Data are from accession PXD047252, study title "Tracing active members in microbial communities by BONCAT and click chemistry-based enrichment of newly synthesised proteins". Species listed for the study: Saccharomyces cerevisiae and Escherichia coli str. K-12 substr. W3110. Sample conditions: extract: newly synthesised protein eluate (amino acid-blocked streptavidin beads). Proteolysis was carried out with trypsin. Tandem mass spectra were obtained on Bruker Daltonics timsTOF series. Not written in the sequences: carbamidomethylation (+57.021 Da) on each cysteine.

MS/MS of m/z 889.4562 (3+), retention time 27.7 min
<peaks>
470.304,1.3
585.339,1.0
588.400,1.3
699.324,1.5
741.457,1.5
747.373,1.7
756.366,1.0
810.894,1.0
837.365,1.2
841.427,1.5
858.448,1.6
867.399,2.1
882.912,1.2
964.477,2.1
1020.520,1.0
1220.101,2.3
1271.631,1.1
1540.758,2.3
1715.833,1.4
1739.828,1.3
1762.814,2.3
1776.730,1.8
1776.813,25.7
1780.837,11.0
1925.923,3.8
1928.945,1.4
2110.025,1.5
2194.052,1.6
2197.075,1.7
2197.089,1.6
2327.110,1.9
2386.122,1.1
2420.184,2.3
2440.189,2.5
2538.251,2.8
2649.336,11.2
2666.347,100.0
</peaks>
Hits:
1. KVLESAIANAEHNDGADIDDLKVTK	90%
Monoisotopic mass: 2665.3559 Da | Error: -3.4 ppm | Matched intensity: 59% | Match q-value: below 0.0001 | Source protein: Large ribosomal subunit protein uL22 (rplV, P61177) | Location: 49-73 | Measured neutral mass: 2665.347 Da
Fragment ions:
470.304  b4
588.400  y5
741.457  b7
810.894  b16^2
1220.101  y23^2
1271.631  y12-18
1540.758  y14
1925.923  y18
2110.025  y20
2197.075  y21
2538.251  y24
2666.347  prec